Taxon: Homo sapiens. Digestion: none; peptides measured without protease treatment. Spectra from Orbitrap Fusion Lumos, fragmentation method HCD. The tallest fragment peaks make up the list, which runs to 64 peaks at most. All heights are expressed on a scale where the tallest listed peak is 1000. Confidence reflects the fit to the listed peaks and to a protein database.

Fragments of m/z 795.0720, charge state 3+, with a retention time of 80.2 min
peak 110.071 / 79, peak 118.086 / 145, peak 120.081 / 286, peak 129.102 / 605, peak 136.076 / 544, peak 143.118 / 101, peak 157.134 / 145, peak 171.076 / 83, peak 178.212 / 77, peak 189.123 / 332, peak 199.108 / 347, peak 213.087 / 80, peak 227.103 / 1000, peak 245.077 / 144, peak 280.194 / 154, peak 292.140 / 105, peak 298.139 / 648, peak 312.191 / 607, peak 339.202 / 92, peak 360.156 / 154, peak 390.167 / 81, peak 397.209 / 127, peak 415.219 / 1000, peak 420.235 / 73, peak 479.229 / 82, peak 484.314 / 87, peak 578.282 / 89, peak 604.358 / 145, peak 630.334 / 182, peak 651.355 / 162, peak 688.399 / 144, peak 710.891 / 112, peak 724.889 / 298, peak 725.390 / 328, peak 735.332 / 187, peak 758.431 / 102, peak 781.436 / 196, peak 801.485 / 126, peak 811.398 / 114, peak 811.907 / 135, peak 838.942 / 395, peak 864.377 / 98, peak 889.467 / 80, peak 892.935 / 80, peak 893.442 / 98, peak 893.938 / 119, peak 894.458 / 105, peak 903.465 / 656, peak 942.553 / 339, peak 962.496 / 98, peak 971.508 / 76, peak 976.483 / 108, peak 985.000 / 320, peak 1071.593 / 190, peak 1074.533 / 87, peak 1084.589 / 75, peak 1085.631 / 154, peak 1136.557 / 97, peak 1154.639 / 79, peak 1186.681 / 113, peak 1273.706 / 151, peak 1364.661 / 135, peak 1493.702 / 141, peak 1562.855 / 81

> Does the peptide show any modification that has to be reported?
None to report.

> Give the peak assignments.
110.071 is immonium H, 118.086 is y1, 120.081 is immonium F, 136.076 is immonium Y, 157.134 is a2, 189.123 is y2, 199.108 is PE-CO internal, 213.087 is PD internal, 227.103 is PE internal, 245.077 is DE internal, 292.140 is PGH internal, 298.139 is PEA internal, 339.202 is PLQ internal, 360.156 is PDF internal, 390.167 is EYP internal, 397.209 is y4-H2O, 415.219 is y4, 420.235 is KPGH internal, 578.282 is y5, 604.358 is b6, 630.334 is PGHPLQ internal, 651.355 is b12++, 724.889 is b13++, 725.390 is b13++ isotope, 735.332 is PDFFLD internal, 781.436 is b14++, 838.942 is b15++, 894.458 is b16-H2O++, 903.465 is b16++, 942.553 is b9, 976.483 is b17-NH3++, 985.000 is b17++, 1154.639 is b11

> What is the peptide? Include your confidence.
{"AIKPGHPLQPDFFLDEYPEAV": "99%"}
Probable co-eluting peptide: FGISTGNLITGLAAGAK (2+, m/z 795.95): 688.399 is y8, 801.485 is y9, 1085.631 is y12, 1186.681 is y13, 1273.706 is y14